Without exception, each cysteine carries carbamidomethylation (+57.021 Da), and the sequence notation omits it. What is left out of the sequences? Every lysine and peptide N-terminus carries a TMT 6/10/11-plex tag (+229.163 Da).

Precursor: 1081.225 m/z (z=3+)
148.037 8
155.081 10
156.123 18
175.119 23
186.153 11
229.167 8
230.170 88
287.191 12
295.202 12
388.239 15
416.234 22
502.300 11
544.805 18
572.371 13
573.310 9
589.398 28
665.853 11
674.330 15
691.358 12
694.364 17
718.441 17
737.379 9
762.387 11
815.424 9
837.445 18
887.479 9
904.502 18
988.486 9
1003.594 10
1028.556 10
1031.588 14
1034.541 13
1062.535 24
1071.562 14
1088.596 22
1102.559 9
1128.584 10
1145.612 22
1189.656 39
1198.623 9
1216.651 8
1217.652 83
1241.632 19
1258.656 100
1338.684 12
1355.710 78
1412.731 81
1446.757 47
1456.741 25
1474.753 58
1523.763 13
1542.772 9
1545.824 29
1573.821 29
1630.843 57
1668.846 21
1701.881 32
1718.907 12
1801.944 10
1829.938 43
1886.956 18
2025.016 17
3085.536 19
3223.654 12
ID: GESGNKGEP[+15.9949]GSVGAQGPP[+15.9949]GPSGEEGKR (0.90)
Modifications: oxidation on P9 and oxidation on P18 | Chemical formula: C126[13C]12H224N37[15N]3O49 | Theoretical neutral mass: 3240.6579 Da | Bonds covered: 20 of 26 | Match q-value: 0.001 | Protein match: Collagen alpha-2(I) chain (Col1a2, Q01149) | Protein positions: 361-387 | Taxon: Mus musculus | Measured neutral mass: 3240.653 Da
Fragment annotation:
148.037 8 (?)
155.081 10 (internal GP)
156.123 18 (?)
175.119 23 (y1)
186.153 11 (?)
229.167 8 (?)
230.170 88 (tag ion)
287.191 12 (b1)
295.202 12 (y3^2)
388.239 15 (a2)
416.234 22 (b2)
502.300 11 (?)
544.805 18 (b7^2)
572.371 13 (y3-17)
573.310 9 (y9^2)
589.398 28 (y3)
665.853 11 (b9^2)
674.330 15 (b5)
691.358 12 (?)
694.364 17 (b10^2)
718.441 17 (y4)
737.379 9 (?)
762.387 11 (y13-17^2)
815.424 9 (?)
837.445 18 (?)
887.479 9 (y6-17)
904.502 18 (y6)
988.486 9 (?)
1003.594 10 (a6)
1028.556 10 (?)
1031.588 14 (b6)
1034.541 13 (?)
1062.535 24 (?)
1071.562 14 (y8-17)
1088.596 22 (?)
1102.559 9 (?)
1128.584 10 (y9-17)
1145.612 22 (y9)
1189.656 39 (a8)
1198.623 9 (?)
1216.651 8 (?)
1217.652 83 (b8)
1241.632 19 (y10-17)
1258.656 100 (y10)
1338.684 12 (y11-17)
1355.710 78 (y11)
1412.731 81 (y12)
1446.757 47 (a11)
1456.741 25 (b11-18)
1474.753 58 (b11)
1523.763 13 (y13-17)
1542.772 9 (?)
1545.824 29 (a12)
1573.821 29 (b12)
1630.843 57 (b13)
1668.846 21 (y15)
1701.881 32 (b14)
1718.907 12 (?)
1801.944 10 (a15)
1829.938 43 (b15)
1886.956 18 (b16)
2025.016 17 (y19)
3085.536 19 (?)
3223.654 12 (?)

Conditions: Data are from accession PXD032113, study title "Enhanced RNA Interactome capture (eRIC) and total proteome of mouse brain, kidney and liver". Sampled organism(s): Mus musculus. Experimental condition: strain: C57BL/6J; genotype: wild type. The protease used was trypsin. Which instrument? Orbitrap Fusion Lumos.